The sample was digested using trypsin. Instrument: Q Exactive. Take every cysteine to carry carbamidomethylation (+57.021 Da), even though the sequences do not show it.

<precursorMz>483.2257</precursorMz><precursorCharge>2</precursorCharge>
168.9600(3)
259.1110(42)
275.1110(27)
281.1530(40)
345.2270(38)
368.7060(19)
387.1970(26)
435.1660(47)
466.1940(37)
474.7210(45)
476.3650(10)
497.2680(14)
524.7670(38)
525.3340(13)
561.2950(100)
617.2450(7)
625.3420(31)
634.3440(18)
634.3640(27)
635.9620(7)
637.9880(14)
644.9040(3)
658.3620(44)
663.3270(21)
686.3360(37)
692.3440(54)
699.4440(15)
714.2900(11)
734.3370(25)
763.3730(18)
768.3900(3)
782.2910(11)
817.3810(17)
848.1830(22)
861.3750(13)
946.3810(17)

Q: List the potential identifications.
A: SDAMSEGLR
How sure: fairly confident, 95%

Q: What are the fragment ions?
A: 281.15 y5++, 345.23 y3+, 561.30 y5+, 692.34 y6+, 763.37 y7+, 861.38 y8-NH3+